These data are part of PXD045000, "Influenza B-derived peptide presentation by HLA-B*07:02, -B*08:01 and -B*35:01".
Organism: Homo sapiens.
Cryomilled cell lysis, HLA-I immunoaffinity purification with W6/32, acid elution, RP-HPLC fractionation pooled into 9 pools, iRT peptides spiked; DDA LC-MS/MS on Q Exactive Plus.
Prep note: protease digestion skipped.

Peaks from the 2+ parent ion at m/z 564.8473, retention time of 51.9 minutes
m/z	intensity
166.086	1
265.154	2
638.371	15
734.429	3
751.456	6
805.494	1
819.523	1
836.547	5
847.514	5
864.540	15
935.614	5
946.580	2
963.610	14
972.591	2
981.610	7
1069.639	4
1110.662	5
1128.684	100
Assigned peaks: 166.086 y1 | 265.154 y2 | 972.591 y8 | 638.371 b5 | 751.456 b6 | 864.540 b7 | 963.610 b8 | 734.429 b6-NH3 | 847.514 b7-NH3 | 946.580 b8-NH3 | 836.547 a7 | 935.614 a8 | 1128.684 precursor
Assignment: RPRIDLIVF
Certainty: very high, 99%
Mods: none
Mass error: -1.3 ppm
Bond coverage: 5 of 8
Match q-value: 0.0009
Measured neutral mass: 1127.680 Da